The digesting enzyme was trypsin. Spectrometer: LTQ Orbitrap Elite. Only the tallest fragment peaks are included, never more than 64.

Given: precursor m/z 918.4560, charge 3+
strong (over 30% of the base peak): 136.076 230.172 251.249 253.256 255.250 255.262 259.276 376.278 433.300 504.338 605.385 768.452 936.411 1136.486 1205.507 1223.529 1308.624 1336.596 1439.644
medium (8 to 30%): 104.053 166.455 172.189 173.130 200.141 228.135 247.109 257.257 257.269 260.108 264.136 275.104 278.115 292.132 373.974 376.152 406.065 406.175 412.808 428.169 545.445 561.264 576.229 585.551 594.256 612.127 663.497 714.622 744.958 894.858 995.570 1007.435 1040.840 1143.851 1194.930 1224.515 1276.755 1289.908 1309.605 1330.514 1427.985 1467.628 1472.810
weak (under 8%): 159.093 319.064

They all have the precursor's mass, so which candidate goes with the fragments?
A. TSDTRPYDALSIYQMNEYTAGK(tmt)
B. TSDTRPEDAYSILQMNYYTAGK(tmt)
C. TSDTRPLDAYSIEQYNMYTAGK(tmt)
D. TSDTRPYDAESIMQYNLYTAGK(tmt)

D - TSDTRPYDAESIMQYNLYTAGK(tmt).

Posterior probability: 90%
Fragment matches:
mz,ion
605.385,y4
768.452,y5
504.338,y3
230.172,tag ion
433.300,y2
1205.507,b11-H2O
1336.596,b12
136.076,imm(Y)
936.411,b8
1223.529,b11
376.278,y1
1136.486,b10
104.053,imm(M)
1467.628,b13
1007.435,b9
260.108,int. MQ
278.115,int. YN
995.570,y7
561.264,b5
228.135,int. NL
406.175,int. QYN
264.136,int. QY-CO
576.229,int. PYDAE
200.141,int. NL-CO
376.152,int. PYD
292.132,int. QY